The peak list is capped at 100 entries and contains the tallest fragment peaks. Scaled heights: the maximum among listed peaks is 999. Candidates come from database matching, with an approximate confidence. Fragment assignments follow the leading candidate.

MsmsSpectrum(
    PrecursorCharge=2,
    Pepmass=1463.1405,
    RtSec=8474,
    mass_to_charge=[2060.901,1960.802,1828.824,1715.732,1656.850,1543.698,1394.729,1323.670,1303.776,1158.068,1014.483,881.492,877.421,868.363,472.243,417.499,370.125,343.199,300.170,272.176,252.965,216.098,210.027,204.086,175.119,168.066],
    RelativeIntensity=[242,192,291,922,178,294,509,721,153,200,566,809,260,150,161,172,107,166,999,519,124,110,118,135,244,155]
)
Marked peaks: y(1) +R 175.119 | y(7) 881.492 | y(13) 1543.698 | y(15) +GD 1715.732 | y(16) +L 1828.824 | y(18) +TM 2060.901 | b(3) +DVK 343.199 | b(4) +E 472.243
Rank 1: DVKEFMDTMLGDC[Carbamidomethyl]SGNEDMTFLTLR
Confidence: strong
Close rivals: none
PTMs: carbamidomethylation on C13
Elemental formula: C122H193N31O44S4
Error: -1.2 ppm
Intensity explained: 37%
Bond coverage: 8 of 24
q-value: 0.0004
Source protein: Apolipoprotein B-100 (apoba, A0A1S3SQ44)
Protein positions: 451-475
Taxon: Salmo salar
Neutral mass: 2924.266 Da

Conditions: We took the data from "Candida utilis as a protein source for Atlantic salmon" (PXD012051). Sampled organism(s): Salmo salar. Experimental condition: material: blood plasma. Proteins were digested with trypsin. The instrument used was Q Exactive.